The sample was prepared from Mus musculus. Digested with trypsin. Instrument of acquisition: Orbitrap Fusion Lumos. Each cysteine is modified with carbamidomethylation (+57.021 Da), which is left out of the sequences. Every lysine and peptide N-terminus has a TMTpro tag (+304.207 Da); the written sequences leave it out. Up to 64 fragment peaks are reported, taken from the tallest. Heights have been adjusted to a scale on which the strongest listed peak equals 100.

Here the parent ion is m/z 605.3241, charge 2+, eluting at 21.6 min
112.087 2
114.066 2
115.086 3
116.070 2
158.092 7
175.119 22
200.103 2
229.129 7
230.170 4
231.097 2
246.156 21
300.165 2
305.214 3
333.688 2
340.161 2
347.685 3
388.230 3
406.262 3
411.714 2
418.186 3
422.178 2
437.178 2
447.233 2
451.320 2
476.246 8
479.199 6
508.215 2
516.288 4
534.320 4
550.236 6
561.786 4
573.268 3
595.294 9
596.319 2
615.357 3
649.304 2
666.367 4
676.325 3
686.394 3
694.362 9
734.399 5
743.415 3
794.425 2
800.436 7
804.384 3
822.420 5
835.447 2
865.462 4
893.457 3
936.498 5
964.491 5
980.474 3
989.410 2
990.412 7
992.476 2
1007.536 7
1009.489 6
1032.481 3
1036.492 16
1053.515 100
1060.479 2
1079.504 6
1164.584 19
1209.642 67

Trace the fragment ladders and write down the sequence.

Taking the precursor at m/z 605.3241 with its charge of 2+, we get a neutral mass of 1208.634 Da.

Series: y; read from: C-terminus; start: water plus a proton (19.018):
y1 175.119: +156.101 = R
y2 246.156: +71.037 = A
y4 476.246: +230.090 = a gap, perhaps E + T, or M + V
y6 676.325: +200.079 = a gap, perhaps A + E
y7 804.384: +128.059 = Q
Intact peptide (MH+) less the final y ion: 405.26 = T with the terminal +304.21

We read the b series from the N-terminus, starting from a proton (1.007):
b1 406.262: +405.255 = T with the terminal +304.21
b2 534.320: +128.058 = Q
b4 734.399: +200.079 = a gap, perhaps A + E
b5 835.447: +101.048 = T
b6 964.491: +129.044 = E
From the end of the b ladder to the whole peptide (MH+, less water): 227.14 = a gap, perhaps A + R, or L/I + N, or Q + V

Combined: TQ(200.079 Da)TEAR. These steps give only the mass of each gap.

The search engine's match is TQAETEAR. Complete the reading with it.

AE weighs 200.080, for the gap of 200.079.
Whole peptide: calculated 1208.632 Da, measured 1208.634.

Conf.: 99%
Identified fragments:
175.119 y1
246.156 y2
476.246 y4
676.325 y6
804.384 y7
406.262 b1
534.320 b2
734.399 b4
835.447 b5
964.491 b6
158.092 y1-NH3
229.129 y2-NH3
936.498 a6
596.319 parent-H2O²⁺
1209.642 parent
112.087 imm(R-NH3)
305.214 whole tag